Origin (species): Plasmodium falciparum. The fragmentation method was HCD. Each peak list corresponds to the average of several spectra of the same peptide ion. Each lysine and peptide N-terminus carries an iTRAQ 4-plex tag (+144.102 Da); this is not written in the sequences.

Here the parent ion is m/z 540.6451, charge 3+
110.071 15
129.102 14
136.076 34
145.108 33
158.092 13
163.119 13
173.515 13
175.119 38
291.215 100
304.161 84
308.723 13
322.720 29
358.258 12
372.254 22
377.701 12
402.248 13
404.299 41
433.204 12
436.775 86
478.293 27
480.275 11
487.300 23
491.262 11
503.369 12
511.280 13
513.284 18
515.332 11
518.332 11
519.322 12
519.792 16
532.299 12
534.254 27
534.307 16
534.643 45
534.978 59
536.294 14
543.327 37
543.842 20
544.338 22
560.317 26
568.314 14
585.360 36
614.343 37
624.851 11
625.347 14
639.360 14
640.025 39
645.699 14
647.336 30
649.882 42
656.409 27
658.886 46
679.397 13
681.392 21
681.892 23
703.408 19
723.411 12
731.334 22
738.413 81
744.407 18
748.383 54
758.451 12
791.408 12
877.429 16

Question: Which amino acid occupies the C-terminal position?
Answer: Arginine (R)

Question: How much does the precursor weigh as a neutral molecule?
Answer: 1618.913 Da; that is (m/z − 1.00728) times 3.

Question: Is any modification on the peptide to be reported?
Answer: Negative.

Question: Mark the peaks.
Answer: y1+ (175.119), y2+ (304.161), y3+ (433.204), y4+ (534.254), y5+ (647.336), y6+ (748.383), y7+ (877.429), y9++ (624.851), y10++ (681.392), b3++ (322.720), b4++ (372.254), b5++ (436.775), b6++ (487.300), b7++ (543.842), b9++ (658.886), b10++ (723.411), y1-NH3+ (158.092), b6-H2O++ (478.293), b8-H2O++ (585.360), b9-H2O++ (649.882), prec-H2O+++ (534.643), tag ion (145.108), prec-H2O+++ isotope (534.978), b7++ isotope (544.338), y9++ isotope (625.347), y10++ isotope (681.892)

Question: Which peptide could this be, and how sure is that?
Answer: NLKVETLTEER (confidence 99%)

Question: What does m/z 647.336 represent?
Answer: m/z 647.336 is y5+: the last 5 residues (LTEER), charge 1+.

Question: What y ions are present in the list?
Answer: y1, y2, y3, y4, y5, y6, y7, y9 and y10.

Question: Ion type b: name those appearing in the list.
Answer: b3, b4, b5, b6, b7, b9 and b10.